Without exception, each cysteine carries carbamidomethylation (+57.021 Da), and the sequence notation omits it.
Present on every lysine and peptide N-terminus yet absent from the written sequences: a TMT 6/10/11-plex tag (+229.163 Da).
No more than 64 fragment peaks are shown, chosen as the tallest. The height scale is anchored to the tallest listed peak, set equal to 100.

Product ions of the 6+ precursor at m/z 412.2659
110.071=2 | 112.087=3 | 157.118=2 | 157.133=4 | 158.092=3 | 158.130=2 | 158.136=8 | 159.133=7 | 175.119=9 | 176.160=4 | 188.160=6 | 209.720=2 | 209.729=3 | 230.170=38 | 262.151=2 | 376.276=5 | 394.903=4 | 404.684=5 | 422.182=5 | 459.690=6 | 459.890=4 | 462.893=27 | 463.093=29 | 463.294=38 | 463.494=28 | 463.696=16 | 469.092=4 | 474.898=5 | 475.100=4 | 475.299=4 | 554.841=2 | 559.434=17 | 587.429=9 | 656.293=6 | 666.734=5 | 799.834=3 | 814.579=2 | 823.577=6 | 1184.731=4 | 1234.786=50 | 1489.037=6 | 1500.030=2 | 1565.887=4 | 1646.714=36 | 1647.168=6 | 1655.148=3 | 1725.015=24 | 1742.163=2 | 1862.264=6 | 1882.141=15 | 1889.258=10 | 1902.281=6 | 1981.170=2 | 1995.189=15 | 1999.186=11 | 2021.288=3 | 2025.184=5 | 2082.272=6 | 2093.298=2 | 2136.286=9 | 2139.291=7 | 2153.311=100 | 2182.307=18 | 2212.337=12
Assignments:
y(1)	175.12
y(2)	262.15
y(3)	422.18
y(5)	656.29
y(10)	1882.14
b(1)	587.43
y(1)-NH3	158.09
a(1)	559.43
precursor(2+)	1234.79
immonium H	110.07
immonium R-NH3	112.09
cleaved tag	230.17
Interpretation: KPKKGKPHCSR
P(correct): 0.85
Mods: only the fixed ones | Formula: C96[13C]20H199N26[15N]5O24S | Monoisotopic mass: 2467.5548 Da | Precursor error: -1.2 ppm | Neutral mass: 2467.552 Da

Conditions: This sample is of Homo sapiens origin. The sample: strain: SPC2 induced pluripotent stem cell line; material: iPSC-derived alveolar epithelial type 2 cells; time: day 113 of differentiation; medium: CK+DCI medium, 3D Matrigel alveolospheres. Cleaved with trypsin. Mass spectrometer used: Q Exactive HF-X. Fragments with a clear isotope pattern were recalculated as singly charged ions.